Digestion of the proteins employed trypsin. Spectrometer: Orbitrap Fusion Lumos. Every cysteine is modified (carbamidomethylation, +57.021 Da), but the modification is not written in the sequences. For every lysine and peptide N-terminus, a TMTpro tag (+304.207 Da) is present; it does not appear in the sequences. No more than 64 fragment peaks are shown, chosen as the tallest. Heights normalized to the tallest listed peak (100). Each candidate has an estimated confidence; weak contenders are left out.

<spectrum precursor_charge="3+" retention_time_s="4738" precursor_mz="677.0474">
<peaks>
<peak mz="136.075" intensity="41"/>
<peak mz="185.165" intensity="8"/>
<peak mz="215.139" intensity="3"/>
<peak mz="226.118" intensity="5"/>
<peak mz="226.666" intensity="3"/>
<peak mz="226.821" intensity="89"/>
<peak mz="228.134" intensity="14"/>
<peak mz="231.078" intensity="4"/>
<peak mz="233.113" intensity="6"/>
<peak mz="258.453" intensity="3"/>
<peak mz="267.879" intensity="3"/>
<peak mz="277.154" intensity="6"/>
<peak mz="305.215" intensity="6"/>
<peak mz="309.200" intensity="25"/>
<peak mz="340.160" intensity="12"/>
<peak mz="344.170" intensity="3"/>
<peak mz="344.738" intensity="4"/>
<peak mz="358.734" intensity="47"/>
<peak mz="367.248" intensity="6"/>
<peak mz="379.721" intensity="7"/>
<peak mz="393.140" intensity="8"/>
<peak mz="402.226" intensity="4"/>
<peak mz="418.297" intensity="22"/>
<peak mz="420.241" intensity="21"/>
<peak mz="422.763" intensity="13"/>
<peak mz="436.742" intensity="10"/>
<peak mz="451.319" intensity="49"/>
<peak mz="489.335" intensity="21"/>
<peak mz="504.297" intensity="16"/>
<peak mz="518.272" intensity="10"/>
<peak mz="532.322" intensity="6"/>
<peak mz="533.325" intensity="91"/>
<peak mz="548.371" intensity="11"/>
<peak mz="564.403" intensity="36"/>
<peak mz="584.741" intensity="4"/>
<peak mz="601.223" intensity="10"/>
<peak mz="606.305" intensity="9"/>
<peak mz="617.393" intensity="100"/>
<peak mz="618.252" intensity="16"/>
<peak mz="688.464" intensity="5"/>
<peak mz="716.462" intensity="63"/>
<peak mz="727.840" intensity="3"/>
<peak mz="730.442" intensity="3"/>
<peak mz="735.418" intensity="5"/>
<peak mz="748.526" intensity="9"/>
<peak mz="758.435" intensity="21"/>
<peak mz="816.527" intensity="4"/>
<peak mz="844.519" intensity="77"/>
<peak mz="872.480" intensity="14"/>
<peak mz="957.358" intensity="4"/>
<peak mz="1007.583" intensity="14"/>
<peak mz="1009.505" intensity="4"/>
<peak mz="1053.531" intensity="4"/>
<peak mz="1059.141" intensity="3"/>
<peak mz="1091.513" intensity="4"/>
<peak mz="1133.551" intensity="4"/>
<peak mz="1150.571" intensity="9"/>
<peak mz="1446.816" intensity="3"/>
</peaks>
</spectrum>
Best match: DIPQNYDMALLK
Chance of being right: 99%
PTMs: only the fixed ones
Precursor error: -0.4 ppm
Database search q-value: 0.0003
Fragment annotation: 136.08 is imm Y; 305.22 is intact tag; 340.16 is PQN internal; 393.14 is NYD internal; 420.24 is b(1); 451.32 is y(1); 533.33 is b(2); 564.40 is y(2); 618.25 is PQNYD internal; 730.44 is a(4); 748.53 is y(4); 758.44 is b(4); 872.48 is b(5); 1133.55 is b(7)-NH3; 1150.57 is b(7)